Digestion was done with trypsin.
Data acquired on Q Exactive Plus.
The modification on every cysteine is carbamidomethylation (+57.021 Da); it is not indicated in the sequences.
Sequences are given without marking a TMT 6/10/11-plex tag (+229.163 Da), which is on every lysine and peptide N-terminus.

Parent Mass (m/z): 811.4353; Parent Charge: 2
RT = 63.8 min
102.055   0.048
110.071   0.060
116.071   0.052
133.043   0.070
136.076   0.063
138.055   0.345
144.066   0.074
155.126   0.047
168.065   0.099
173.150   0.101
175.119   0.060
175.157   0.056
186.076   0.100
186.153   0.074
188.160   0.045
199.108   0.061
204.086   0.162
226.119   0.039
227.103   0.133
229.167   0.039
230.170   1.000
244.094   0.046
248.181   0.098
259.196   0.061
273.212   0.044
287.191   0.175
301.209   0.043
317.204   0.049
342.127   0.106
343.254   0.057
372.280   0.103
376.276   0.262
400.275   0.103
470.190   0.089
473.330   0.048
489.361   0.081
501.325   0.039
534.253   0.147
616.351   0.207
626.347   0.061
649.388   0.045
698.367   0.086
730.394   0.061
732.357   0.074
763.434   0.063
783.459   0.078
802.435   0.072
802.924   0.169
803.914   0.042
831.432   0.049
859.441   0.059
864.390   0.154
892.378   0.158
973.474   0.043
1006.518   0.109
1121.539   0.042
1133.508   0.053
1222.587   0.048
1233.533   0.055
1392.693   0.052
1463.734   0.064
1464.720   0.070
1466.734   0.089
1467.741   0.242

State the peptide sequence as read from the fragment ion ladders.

Converting the precursor at m/z 811.4353 (2+) to neutral mass gives 1620.856 Da.

y series, C-terminal end first, starting from the mass of water plus a proton (19.018):
y1 376.276: +357.258 = K(+229.16)
y2 489.361: +113.085 = L/I
y3 649.388: +160.027 = C(+57.02)
y4 763.434: +114.046 = N
y6 1006.518: +243.084 = a gap that fits D + Q, or E + N, or G + W (order open)
y7 1121.539: +115.021 = D
y8 1222.587: +101.048 = T
From the final y ion to the full peptide (MH+): 399.28 = a gap that fits A + V, or G + L/I, after taking off the terminal +229.16 (order open)

The b-ion series, read from the N-terminus, with a start of 1.007 (one proton):
b1 287.191: +286.184 = G with the terminal +229.16
b2 400.275: +113.084 = L/I
b3 501.325: +101.050 = T
b4 616.351: +115.026 = D
b5 730.394: +114.043 = N
b6 859.441: +129.047 = E
b7 973.474: +114.033 = N
b8 1133.508: +160.034 = C(+57.02)
From the last b ion up to MH+ less water: 470.34 = a gap that fits K(+229.16) + L/I (order open)

The match is the peptide GLTDNENCLK. Its calculated mass is 1620.855 Da. The masses do not tell L from I, so that choice is not read from the ladders.

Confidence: firm
Fragment assignments: {"imm(E)": 102.055, "imm(C(cam))": 133.043, "tag ion": 230.170, "a1+": 259.196, "b1+": 287.191, "a2+": 372.280, "y1+": 376.276, "b2+": 400.275, "a3+": 473.330, "y2+": 489.361, "b3+": 501.325, "b4+": 616.351, "y3+": 649.388, "b5+": 730.394, "y4+": 763.434, "parent-H2O++": 802.435, "parent-NH3++": 802.924, "b6+": 859.441, "b7+": 973.474, "y6+": 1006.518, "y7+": 1121.539, "b8+": 1133.508, "y8+": 1222.587}